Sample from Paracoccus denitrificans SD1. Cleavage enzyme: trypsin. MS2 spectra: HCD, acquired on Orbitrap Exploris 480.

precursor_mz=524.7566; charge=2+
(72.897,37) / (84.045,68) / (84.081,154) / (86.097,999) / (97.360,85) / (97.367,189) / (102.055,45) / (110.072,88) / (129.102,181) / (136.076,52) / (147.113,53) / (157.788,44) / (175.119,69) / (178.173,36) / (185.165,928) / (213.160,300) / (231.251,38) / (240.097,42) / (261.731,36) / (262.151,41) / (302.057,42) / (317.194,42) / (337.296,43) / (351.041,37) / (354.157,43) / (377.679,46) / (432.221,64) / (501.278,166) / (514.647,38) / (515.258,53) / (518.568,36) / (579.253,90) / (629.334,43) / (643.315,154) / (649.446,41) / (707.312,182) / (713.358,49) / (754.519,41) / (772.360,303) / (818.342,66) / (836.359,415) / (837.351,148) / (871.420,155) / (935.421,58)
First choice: IVEQM[+15.9949]DAAR
P(correct): 99%
Could also be: n/a
Molecular formula: C42H73N13O16S; Calculated mass: 1047.5019 Da; Share of listed intensity explained: 66%; Measured neutral mass: 1047.499 Da; Residues whose order the peaks leave open: none
Assigned peaks: 84.05 is Imm-E-H2O, 86.10 is Imm-L/I, 102.06 is Imm-E, 175.12 is y1, 185.17 is a2, 213.16 is b2, 317.19 is y3, 354.16 is y6++, 432.22 is y4, 515.26 is y5-CH4SO, 579.25 is y5, 643.32 is y6-CH4SO, 707.31 is y6, 772.36 is y7-CH4SO, 818.34 is y7-H2O, 836.36 is y7, 935.42 is y8